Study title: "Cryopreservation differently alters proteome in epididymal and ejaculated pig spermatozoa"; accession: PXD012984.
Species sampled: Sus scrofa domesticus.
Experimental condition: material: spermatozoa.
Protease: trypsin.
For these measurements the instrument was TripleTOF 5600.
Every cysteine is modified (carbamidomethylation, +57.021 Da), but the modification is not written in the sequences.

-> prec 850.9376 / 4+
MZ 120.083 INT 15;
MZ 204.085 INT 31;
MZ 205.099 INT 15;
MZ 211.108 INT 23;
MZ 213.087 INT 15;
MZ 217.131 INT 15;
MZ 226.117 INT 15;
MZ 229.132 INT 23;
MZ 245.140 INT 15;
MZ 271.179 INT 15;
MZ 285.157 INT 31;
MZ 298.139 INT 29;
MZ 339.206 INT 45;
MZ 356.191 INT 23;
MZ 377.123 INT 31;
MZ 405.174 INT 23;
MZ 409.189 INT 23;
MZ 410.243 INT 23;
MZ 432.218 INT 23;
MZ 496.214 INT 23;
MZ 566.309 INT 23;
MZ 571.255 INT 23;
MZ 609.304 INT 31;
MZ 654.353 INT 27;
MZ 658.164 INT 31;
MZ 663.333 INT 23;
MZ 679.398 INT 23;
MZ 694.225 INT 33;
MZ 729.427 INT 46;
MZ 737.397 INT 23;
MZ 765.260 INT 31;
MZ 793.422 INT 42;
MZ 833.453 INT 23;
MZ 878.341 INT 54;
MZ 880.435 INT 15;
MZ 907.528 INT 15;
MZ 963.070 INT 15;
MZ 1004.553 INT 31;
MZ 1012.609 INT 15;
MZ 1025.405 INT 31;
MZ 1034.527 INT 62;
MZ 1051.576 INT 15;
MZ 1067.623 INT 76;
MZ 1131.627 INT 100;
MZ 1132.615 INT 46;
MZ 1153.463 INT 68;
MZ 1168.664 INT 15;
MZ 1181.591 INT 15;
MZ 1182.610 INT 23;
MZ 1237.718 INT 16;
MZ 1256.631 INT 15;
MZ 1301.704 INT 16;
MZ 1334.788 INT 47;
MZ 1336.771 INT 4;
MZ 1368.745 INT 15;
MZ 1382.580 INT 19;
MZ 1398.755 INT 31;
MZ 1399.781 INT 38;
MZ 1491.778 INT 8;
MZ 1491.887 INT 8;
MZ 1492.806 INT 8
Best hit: FCCPEALFQPNLLGLNQPGLPQLALLSM[Oxidation]SR
Confidence: 0.90
Modifications: oxidation on M28
Backbone bonds with an ion: 12 of 29
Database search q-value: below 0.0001
Precursor neutral mass: 3399.721 Da
Residues whose order the peaks leave open: F1-E5, P10-Q17, G19-L20, P21-L23, A24-L25, M28-R30
Fragment assignments: 120.083 (imm(F)) | 205.099 (y3++) | 298.139 (internal PEA) | 356.191 (internal LNQ) | 409.189 (y3) | 432.218 (y4-CH4SO) | 496.214 (y4) | 566.309 (y10++) | 609.304 (y5) | 694.225 (b5) | 765.260 (b6) | 793.422 (y7) | 878.341 (b7) | 1025.405 (b8) | 1131.627 (y10) | 1153.463 (b9) | 1237.718 (y12-CH4SO) | 1301.704 (y12) | 1398.755 (y13)